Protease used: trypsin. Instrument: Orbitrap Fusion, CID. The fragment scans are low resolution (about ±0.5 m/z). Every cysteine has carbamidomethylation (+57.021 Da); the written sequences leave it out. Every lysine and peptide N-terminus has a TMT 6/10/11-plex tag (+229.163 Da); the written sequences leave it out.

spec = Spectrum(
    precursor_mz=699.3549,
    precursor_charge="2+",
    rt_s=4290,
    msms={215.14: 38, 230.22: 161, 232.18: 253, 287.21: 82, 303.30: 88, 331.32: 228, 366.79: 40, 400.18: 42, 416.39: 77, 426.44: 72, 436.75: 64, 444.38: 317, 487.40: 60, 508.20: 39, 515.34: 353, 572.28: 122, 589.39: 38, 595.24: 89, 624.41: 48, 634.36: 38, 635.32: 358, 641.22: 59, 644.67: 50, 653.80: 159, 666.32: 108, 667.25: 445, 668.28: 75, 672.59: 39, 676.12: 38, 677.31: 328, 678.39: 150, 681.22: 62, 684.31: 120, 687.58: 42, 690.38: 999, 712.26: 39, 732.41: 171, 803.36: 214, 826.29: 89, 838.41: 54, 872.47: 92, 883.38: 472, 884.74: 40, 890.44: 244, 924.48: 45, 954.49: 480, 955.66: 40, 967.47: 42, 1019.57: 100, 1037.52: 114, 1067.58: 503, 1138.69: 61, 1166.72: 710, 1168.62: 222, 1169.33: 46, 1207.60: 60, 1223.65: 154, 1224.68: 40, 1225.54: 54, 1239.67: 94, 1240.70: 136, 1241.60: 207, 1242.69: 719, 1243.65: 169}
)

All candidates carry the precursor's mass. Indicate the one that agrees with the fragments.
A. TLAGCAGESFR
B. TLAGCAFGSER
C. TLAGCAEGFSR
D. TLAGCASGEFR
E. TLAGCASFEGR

Answer E: TLAGCASFEGR. Matches among the b and y ions: 13 for A, 13 for B, 13 for C, 15 for D and 18 for E.

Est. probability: 99%
What each peak is: 690.38 is precursor-H2O 2+; 1166.72 is b(9); 1067.58 is y(10); 954.49 is y(9); 883.38 is y(8); 515.34 is b(3); 444.38 is b(2); 232.18 is y(2); 890.44 is b(7); 331.32 is b(1); 803.36 is b(6); 732.41 is b(5); 1223.65 is b(10); 572.28 is b(4); 1037.52 is b(8); 666.32 is y(6); 1019.57 is b(8)-H2O; 872.47 is b(7)-H2O; 595.24 is y(5); 826.29 is y(7); 303.30 is a(1); 416.39 is a(2); 426.44 is b(2)-H2O; 1138.69 is a(9); 487.40 is a(3); 955.66 is y(9) iso1; 1224.68 is b(10) iso1; 508.20 is y(4); 215.14 is y(2)-NH3